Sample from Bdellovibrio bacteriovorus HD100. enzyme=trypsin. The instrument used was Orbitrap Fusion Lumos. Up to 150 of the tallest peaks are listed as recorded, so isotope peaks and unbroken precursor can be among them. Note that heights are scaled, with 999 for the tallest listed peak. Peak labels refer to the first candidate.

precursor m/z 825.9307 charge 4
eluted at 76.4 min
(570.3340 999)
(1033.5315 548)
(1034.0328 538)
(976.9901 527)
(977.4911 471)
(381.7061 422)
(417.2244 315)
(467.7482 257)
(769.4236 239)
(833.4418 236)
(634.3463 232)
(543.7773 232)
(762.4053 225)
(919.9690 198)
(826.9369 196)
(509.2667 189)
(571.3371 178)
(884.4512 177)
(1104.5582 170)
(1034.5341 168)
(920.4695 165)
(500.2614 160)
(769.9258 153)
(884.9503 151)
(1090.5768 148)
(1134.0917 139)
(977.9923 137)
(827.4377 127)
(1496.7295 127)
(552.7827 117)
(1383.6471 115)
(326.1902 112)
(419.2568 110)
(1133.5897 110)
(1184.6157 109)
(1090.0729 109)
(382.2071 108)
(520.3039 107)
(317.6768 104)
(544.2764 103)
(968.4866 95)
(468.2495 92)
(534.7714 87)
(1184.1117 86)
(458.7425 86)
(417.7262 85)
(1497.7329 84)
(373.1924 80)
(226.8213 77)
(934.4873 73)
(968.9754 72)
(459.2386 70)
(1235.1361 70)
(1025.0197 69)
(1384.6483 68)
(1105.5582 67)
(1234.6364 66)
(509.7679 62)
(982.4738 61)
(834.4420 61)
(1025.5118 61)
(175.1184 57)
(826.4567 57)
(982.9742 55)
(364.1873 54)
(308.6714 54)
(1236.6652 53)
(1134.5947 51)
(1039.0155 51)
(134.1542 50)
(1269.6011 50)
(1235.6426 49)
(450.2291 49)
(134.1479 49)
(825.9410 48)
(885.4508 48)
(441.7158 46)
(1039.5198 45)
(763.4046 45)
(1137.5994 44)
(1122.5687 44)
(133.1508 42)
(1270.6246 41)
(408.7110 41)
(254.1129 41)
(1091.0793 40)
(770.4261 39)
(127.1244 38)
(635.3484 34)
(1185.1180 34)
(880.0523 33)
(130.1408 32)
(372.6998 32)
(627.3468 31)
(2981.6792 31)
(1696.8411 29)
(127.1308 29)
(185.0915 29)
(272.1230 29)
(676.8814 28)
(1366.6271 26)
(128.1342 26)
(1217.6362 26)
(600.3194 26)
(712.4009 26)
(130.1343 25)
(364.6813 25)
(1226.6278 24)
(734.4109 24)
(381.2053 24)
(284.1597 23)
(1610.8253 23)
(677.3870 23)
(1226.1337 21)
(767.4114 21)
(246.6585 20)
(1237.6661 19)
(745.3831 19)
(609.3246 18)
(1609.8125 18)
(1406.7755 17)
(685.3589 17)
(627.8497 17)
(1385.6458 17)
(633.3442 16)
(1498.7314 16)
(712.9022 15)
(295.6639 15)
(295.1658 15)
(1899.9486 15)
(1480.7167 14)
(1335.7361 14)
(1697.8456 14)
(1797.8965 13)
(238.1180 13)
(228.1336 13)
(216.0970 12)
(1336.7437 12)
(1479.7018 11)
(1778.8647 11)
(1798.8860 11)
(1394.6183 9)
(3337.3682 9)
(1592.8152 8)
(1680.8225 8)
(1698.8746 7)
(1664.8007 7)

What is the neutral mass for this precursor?
The neutral mass is 3299.694 Da, from (m/z − 1.00728) × 4.

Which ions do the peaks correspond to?
y1	175.1184
y5	570.3340
y6	685.3589
y11^2	627.3468
y12^2	676.8814
y13^2	712.4009
y14^2	769.4236
y16^2	884.4512
y17^2	919.9690
y18^2	976.9901
y19^2	1033.5315
y20^2	1090.0729
y21^2	1133.5897
y22^2	1184.1117
y23^2	1234.6364
b1	419.2568
b2	520.3039
b3	634.3463
b4	762.4053
b5	833.4418
b6	934.4873
b8	1122.5687
y10-NH3	1137.5994
y11-NH3	1236.6652
y12-NH3	1335.7361
y13-NH3	1406.7755
y19-NH3^2	1025.0197
y23-NH3^2	1226.1337
b4-NH3	745.3831
b8-H2O	1104.5582
b9-H2O	1217.6362
a4	734.4109
int TN	216.0970
int LN	228.1336
reporter	127.1244
reporter	127.1308
reporter	128.1342
reporter	130.1343
reporter	130.1408
reporter	133.1508
reporter	134.1479
reporter	134.1542
y5 isotope	571.3371
y11^2 isotope	627.8497
b3 isotope	635.3484
y12^2 isotope	677.3870
y13^2 isotope	712.9022
b4 isotope	763.4046
y14^2 isotope	769.9258
y14^2 2nd isotope	770.4261
b5 isotope	834.4420
y16^2 isotope	884.9503
y16^2 2nd isotope	885.4508
y17^2 isotope	920.4695
y18^2 isotope	977.4911
y18^2 2nd isotope	977.9923
y19^2 isotope	1034.0328
y19^2 2nd isotope	1034.5341
y20^2 isotope	1090.5768
y20^2 2nd isotope	1091.0793
b8-H2O isotope	1105.5582
y21^2 isotope	1134.0917
y21^2 2nd isotope	1134.5947
y22^2 isotope	1184.6157
y22^2 2nd isotope	1185.1180
y23-NH3^2 isotope	1226.6278
y23^2 isotope	1235.1361
y23^2 2nd isotope	1235.6426
y11-NH3 isotope	1237.6661
y12-NH3 isotope	1336.7437

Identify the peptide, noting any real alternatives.
(+304.21)-NTNQATTSILNADDNAVVELARDPAVQR
How sure: confident

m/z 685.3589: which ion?
mz=685.3589; ion=y6; description=the last 6 residues (DPAVQR), charge 1+

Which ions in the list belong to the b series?
b1, b2, b3, b4, b5, b6 and b8.

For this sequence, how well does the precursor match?
The calculated value is m/z 825.9330, and the resulting error is -2.8 ppm.

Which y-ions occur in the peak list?
y1, y5, y6, y11, y12, y13, y14, y16, y17, y18, y19, y20, y21, y22 and y23.